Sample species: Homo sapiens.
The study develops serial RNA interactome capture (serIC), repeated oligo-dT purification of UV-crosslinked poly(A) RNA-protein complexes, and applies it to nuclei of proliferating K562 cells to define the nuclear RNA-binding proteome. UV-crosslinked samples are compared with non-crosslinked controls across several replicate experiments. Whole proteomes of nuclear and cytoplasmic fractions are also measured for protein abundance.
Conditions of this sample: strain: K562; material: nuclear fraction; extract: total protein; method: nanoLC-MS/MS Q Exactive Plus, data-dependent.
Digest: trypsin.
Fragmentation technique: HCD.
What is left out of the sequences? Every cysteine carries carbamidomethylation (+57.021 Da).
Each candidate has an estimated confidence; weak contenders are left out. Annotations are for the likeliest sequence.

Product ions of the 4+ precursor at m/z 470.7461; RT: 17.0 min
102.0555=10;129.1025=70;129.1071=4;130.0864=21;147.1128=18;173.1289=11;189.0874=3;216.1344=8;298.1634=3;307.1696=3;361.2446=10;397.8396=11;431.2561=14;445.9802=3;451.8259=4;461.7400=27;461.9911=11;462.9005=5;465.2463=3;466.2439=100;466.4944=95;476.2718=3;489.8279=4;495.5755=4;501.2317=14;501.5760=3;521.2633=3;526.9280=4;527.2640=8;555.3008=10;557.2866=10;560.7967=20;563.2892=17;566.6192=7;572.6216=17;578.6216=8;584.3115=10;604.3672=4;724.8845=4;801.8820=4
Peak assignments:
- prec-H2O^4, 466.2439
- prec-NH3^4, 466.4944
- y1-H2O, 129.1025
- y1-NH3, 130.0864
- y10^2, 560.7967
- y1, 147.1128
- y7^2, 431.2561
- b10-H2O^2, 501.2317
- y15^3, 555.3008
- y16^3, 584.3115
- a1, 102.0555
- y3, 361.2446
- b16^3, 578.6216
- int(SK), 216.1344
- y13^2, 724.8845
- b15-H2O^2, 801.8820
- y5, 604.3672
- a2, 189.0874
- b6-H2O^2, 307.1696
- y4, 476.2718
Ranked matches:
  ESSKKAESGDKEKDTLK [0.99]
PTMs: none; Calculated monoisotopic mass: 1878.9535 Da; Precursor mass error: +1.0 ppm; Explained intensity: 73%; Organism: Homo sapiens; Precursor neutral mass: 1878.955 Da; Stretches of unproven order: S3-K4, K5-E7, S8-D10, K11-E12, T15-L16